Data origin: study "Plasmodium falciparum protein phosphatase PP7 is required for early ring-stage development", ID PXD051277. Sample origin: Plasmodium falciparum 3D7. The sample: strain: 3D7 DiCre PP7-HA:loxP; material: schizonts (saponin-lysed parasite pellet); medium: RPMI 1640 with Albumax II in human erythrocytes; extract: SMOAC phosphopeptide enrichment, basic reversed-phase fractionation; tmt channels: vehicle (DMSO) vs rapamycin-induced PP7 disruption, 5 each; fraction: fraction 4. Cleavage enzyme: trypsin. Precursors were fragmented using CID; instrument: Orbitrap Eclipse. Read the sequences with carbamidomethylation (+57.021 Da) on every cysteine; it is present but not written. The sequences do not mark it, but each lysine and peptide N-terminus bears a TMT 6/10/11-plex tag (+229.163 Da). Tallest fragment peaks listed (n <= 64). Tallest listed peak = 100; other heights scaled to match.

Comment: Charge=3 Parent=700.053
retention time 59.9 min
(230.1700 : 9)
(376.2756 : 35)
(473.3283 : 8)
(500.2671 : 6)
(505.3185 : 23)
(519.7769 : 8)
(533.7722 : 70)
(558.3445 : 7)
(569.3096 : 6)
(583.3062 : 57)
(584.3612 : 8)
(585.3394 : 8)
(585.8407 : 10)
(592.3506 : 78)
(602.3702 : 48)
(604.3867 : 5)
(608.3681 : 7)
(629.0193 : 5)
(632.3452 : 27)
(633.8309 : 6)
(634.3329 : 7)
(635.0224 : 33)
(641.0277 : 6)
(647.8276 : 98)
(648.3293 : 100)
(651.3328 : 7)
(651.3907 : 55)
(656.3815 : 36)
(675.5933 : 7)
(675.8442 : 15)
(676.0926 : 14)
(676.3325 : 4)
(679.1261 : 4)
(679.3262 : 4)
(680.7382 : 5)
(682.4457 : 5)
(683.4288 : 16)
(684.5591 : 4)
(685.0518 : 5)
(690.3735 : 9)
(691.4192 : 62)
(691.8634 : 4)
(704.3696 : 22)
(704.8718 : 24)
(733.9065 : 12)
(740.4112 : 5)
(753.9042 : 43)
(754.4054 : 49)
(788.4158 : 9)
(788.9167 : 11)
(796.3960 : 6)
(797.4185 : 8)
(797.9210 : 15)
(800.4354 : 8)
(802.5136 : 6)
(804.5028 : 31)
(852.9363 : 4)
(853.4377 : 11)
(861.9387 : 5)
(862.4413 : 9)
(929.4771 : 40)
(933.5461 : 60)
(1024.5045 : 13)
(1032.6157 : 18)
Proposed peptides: {"SVSEPAEHVEIVSEK": "near certain"}
Molecular formula: C86[13C]8H154N20[15N]2O31
Calculated monoisotopic mass: 2097.1359 Da
Matched intensity: 70%
Backbone bonds with an ion: 10 of 14
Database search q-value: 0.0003
Protein's organism: Plasmodium falciparum
Fragment matches:
230.1700,cleaved tag
376.2756,y1+
505.3185,y2+
533.7722,b8++
583.3062,b9++
585.3394,y8++
585.8407,y8++ isotope
592.3506,y3+
632.3452,b4+
647.8276,b10++
648.3293,b10++ isotope
691.4192,y4+
704.3696,b11++
704.8718,b11++ isotope
733.9065,y11++
753.9042,b12++
754.4054,b12++ isotope
788.4158,b13-H2O++
788.9167,b13-H2O++ isotope
797.4185,b13++
797.9210,b13++ isotope
800.4354,b6+
804.5028,y5+
852.9363,b14-H2O++
861.9387,b14++
862.4413,b14++ isotope
929.4771,b7+
933.5461,y6+
1032.6157,y7+